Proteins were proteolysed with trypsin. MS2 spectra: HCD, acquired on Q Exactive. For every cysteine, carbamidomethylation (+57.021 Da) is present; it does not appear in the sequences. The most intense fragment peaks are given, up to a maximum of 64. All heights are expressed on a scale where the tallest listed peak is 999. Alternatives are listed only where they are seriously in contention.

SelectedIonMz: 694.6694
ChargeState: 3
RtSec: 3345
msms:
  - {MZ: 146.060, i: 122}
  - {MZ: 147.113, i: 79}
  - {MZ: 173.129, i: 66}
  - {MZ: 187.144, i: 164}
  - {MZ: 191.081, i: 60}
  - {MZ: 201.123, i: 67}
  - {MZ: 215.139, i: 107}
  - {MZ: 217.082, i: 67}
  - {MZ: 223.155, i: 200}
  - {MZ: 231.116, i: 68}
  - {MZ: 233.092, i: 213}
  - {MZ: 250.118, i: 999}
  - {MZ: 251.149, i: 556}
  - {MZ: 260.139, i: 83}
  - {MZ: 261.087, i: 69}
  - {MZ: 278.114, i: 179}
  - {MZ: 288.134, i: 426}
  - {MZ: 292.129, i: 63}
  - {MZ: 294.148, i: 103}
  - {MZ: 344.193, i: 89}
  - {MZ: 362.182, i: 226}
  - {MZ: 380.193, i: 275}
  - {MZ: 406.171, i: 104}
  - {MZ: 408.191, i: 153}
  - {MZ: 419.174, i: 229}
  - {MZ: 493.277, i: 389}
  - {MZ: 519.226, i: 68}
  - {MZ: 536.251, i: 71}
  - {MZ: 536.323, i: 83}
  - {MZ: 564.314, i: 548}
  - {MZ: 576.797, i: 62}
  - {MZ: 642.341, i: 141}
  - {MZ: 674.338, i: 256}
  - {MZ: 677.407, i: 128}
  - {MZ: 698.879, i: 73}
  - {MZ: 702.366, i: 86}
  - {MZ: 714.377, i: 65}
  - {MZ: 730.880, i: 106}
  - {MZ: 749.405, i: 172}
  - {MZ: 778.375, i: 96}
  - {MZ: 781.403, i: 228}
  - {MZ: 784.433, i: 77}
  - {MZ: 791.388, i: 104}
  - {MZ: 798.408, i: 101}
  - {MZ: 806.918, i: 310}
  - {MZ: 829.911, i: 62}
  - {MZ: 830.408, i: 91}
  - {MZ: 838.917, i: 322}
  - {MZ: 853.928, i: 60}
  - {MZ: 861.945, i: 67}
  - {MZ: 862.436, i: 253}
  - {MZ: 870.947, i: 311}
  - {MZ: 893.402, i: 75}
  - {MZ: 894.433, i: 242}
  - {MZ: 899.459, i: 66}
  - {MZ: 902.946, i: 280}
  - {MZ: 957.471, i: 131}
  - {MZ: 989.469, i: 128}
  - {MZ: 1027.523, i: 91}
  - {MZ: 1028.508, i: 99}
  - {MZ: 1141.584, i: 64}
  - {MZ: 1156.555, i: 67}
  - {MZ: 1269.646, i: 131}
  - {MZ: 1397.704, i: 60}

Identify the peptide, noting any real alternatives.
NYQDTIGRLQDEIQNM[Oxidation]K
Confidence: 99%
Other candidates: n/a

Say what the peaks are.
y1 at 147.113, a2 at 250.118, b2-NH3 at 261.087, b2 at 278.114, y2 at 294.148, y3-CH4SO at 344.193, b3 at 406.171, y3 at 408.191, y4-NH3 at 519.226, y4 at 536.251, y11-CH4SO++ at 642.341, y11++ at 674.338, y12-CH4SO++ at 698.879, y6-CH4SO at 714.377, y12++ at 730.880, y13-CH4SO++ at 749.405, y6 at 778.375, y13++ at 781.403, y14-CH4SO++ at 806.918, y14-H2O++ at 829.911, y14-NH3++ at 830.408, y14++ at 838.917, y15-CH4SO++ at 870.947, y7 at 893.402, y15-NH3++ at 894.433, y15++ at 902.946

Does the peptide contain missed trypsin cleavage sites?
Missed after R8; count 1.

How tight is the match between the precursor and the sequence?
Theoretical m/z 694.6689; mass error +0.8 ppm.

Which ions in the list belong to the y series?
y1, y2, y3, y4, y6, y7, y11, y12, y13, y14 and y15.